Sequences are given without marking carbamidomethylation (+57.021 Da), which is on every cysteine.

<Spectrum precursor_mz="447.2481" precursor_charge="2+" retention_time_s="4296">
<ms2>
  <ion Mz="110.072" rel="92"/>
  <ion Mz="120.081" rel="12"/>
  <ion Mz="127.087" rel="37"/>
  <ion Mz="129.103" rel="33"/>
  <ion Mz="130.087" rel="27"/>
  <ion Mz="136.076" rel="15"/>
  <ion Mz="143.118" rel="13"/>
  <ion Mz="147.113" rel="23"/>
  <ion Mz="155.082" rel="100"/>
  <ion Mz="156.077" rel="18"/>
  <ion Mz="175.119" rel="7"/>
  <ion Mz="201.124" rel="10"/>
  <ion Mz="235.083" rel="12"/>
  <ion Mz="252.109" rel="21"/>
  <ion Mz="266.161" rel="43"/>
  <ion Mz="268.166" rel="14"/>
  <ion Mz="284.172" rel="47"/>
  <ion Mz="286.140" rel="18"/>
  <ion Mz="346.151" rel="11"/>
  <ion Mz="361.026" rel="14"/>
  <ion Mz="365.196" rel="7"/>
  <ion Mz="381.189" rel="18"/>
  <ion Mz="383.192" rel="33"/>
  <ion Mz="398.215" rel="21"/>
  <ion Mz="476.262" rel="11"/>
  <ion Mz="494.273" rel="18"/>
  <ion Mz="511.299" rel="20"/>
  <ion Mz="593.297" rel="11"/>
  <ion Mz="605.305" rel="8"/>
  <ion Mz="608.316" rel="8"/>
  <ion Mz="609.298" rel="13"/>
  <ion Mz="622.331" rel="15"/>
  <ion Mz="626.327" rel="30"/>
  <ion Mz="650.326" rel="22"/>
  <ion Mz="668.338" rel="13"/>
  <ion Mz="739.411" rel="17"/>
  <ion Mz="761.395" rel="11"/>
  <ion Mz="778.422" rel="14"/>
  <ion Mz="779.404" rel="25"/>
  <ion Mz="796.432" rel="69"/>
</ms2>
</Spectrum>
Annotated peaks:
147.11	y1 +K
284.17	y2 +H
398.22	y3 +N
511.30	y4 +L
626.33	y5 +D
739.41	y6 +L
796.43	y7 +G
155.08	b2 +PG
268.17	b3 +L
383.19	b4 +D
129.10	y1-H2O
130.09	y1-NH3
266.16	y2-H2O
381.19	y3-NH3
494.27	y4-NH3
608.32	y5-H2O
609.30	y5-NH3
778.42	y7-H2O
779.40	y7-NH3
593.30	b6-NH3
127.09	a2
252.11	internal NH
286.14	internal GLD
365.20	internal LNH
110.07	imm(H)
Rank 1: PGLDLNHK
P(correct): 99%
Mods: none; Elemental formula: C39H64N12O12; Matched intensity: 80%

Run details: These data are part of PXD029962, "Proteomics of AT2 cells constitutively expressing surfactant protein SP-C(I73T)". Source organism: Mus musculus. Experimental condition: strain: C57BL/6J; material: isolated lung alveolar type 2 cells; genotype: wild type (WT/CreERT). The proteins were cleaved with trypsin. MS instrument: Q Exactive HF | fragmentation: HCD.